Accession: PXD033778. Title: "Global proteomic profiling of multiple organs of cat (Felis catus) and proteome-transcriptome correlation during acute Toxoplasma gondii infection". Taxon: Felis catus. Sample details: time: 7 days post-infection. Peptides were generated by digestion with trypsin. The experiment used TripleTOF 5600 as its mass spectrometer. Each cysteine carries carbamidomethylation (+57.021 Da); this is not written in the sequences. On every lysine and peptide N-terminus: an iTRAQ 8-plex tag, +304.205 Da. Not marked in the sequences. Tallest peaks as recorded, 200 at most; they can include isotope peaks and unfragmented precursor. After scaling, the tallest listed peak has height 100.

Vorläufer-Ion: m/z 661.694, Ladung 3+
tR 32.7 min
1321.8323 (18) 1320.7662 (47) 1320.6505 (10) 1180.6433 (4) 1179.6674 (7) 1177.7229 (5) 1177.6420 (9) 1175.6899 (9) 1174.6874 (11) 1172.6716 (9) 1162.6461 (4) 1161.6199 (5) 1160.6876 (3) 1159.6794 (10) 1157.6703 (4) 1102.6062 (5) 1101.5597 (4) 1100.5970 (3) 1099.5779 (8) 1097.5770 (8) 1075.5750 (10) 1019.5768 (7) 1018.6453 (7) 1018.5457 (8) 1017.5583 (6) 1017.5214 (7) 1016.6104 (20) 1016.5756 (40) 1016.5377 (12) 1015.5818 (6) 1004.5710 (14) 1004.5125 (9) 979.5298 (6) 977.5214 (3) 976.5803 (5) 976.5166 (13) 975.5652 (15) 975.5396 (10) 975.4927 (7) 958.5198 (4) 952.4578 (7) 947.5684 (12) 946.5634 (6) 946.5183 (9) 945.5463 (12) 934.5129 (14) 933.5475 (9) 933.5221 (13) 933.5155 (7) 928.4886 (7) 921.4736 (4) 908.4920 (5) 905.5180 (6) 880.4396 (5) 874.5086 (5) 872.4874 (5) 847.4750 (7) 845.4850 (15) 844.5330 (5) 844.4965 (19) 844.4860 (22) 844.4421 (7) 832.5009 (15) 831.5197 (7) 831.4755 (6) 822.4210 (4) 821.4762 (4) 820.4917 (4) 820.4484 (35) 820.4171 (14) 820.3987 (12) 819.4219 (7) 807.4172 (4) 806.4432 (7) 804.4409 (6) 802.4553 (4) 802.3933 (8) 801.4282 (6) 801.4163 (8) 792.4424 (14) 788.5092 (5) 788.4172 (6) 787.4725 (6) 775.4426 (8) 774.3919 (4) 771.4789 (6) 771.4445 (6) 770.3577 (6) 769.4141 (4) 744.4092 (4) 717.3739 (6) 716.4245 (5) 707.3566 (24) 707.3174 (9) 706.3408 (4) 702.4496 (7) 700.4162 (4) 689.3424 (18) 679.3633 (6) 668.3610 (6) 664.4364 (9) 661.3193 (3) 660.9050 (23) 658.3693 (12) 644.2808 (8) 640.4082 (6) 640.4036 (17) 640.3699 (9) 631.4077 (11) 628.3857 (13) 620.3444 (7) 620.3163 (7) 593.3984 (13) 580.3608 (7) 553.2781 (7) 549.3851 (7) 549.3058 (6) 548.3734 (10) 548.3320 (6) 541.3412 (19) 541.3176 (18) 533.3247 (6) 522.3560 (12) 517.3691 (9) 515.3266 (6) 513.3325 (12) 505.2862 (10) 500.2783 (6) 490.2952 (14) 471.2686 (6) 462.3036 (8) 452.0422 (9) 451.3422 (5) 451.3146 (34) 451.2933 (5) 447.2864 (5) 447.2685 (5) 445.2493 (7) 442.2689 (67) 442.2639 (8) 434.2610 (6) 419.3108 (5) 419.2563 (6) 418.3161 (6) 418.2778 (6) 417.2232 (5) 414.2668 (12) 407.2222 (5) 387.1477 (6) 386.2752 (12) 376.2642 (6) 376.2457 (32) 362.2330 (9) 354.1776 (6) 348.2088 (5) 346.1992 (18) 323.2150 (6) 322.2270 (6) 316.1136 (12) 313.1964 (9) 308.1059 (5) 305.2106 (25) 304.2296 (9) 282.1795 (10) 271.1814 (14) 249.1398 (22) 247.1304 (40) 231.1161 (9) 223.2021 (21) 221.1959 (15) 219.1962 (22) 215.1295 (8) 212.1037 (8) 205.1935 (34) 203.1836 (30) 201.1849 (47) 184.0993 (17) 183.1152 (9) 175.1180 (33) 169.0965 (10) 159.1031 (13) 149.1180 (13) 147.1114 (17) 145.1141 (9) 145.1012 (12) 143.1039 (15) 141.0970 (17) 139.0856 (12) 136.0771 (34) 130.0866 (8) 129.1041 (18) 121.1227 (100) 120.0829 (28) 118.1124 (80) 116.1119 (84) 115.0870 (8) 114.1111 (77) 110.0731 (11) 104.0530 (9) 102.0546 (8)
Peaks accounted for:
451.3146,y1 +K
522.3560,y2 +A
593.3984,y3 +A
664.4364,y4 +A
908.4920,y6 +DE
979.5298,y7 +A
804.4409,y13²⁺
376.2457,b1 +A
505.2862,b2 +E
620.3163,b3 +D
707.3566,b4 +S
820.4484,b5 +L
933.5221,b6 +L
1004.5710,b7 +A
1075.5750,b8 +A
689.3424,b4-H2O
679.3633,a4
792.4424,a5
102.0546,imm E
114.1111,reporter ion
116.1119,reporter ion
118.1124,reporter ion
121.1227,reporter ion
Candidates:
  AEDSLLAADEAAAK 90%
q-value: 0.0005 | Protein: Tropomyosin 1 (TPM1, A0ABI7YWB5) | Location: 67-80 | Protein's organism: Felis catus